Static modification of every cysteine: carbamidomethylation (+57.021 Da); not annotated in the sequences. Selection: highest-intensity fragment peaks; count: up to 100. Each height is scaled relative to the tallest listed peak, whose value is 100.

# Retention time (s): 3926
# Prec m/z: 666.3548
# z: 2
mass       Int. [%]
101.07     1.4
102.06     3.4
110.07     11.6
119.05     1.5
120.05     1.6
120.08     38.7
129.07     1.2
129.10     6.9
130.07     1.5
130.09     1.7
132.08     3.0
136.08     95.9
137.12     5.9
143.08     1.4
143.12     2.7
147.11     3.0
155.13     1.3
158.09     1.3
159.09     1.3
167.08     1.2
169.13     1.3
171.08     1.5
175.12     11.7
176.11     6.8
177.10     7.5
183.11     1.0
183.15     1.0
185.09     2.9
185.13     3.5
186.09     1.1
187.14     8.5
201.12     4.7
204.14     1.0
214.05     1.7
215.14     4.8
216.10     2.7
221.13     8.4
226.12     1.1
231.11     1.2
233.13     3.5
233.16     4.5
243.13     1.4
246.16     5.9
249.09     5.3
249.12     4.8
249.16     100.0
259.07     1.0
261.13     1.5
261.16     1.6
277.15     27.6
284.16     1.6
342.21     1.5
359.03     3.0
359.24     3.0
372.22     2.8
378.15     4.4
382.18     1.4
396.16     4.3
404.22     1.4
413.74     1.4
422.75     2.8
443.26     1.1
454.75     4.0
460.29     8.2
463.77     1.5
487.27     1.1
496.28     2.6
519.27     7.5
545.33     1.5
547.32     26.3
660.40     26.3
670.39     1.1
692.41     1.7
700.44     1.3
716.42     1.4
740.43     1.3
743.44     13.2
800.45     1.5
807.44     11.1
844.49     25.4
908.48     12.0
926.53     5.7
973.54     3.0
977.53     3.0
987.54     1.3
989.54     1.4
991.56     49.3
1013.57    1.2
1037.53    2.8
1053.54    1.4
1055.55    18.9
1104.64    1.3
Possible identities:
#1 YIFTM[+15.9949]LSTLAR, 99%
Modifications: oxidation on M5
Molecular formula: C61H98N14O17S
Backbone bonds with an ion: 9 of 10
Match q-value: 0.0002
Protein match: DNA topoisomerase 2-beta (TOP2B, Q02880)
Order not fixed by the main ion series: Y1-I2
Annotated peaks:
mz,ion
120.08,Imm-F
136.08,Imm-Y
158.09,y1-NH3
175.12,y1
183.11,internal-LS-H2O
185.13,internal-LA
187.14,internal-TL-CO
201.12,internal-LS
215.14,internal-TL
221.13,internal-FT-CO
231.11,internal-FT-H2O
233.13,internal-M[+15.9949]L-CO
233.16,internal-IF-CO
246.16,y2
249.09,internal-TM[+15.9949]
249.12,internal-FT
249.16,a2
261.13,internal-M[+15.9949]L
261.16,internal-IF
277.15,b2
342.21,y3-NH3
359.24,y3
372.22,y7-CH4SO 2+
378.15,internal-FTM[+15.9949]-H2O
396.16,internal-FTM[+15.9949]
404.22,y7 2+
422.75,y8-CH4SO 2+
443.26,y4-NH3
454.75,y8 2+
460.29,y4
519.27,y9-H2O 2+
547.32,y5
660.40,y6
743.44,y7-CH4SO
807.44,y7
844.49,y8-CH4SO
908.48,y8
991.56,y9-CH4SO
1055.55,y9
1104.64,y10-CH4SO

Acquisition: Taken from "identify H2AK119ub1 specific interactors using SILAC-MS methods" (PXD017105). Sample origin: Homo sapiens. Conditions of this sample: strain: HEK293T; material: nuclear extract pull-down; extract: mononucleosome pull-down, in-gel digest; bait: H2AK119ub1 mononucleosome and unmodified H2A mononucleosome mixed. Enzyme used for proteolysis: trypsin. Measured on Q Exactive (HCD).